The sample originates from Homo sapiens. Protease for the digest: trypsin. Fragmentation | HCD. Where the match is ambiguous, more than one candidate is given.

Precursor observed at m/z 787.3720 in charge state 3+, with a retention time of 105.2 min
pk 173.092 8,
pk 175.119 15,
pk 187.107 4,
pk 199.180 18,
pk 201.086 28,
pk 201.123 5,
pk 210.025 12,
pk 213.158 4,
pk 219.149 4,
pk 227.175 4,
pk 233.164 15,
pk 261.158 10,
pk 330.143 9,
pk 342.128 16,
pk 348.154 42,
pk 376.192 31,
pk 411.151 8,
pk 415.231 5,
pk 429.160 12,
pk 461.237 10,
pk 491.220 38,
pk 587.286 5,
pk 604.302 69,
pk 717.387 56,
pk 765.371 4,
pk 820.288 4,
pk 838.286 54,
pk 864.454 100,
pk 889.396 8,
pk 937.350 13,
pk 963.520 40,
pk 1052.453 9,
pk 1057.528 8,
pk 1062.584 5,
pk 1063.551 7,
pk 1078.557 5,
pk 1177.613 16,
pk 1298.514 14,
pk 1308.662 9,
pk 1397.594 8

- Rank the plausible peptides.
  EAFLPEDSYMDVVFLIDNSR, probability 99%

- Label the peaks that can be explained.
  173.092 a2+
175.119 y1+
199.180 int LI-CO
201.086 b2+
227.175 int LI
233.164 int FL-CO
261.158 int FL
330.143 b3-H2O+
342.128 int PED
348.154 b3+
376.192 y3+
429.160 int PEDS
461.237 b4+
491.220 y4+
604.302 y5+
717.387 y6+
864.454 y7+
889.396 b8+
963.520 y8+
1052.453 b9+
1062.584 y9+
1177.613 y10+
1298.514 b11+
1308.662 y11+
1397.594 b12+

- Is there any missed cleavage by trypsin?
  None were missed.

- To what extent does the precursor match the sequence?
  -4.3 ppm, based on a calculated m/z of 787.3753.

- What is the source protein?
  Collagen alpha-5(VI) chain (COL6A5, A8TX70), residues 1953 to 1972.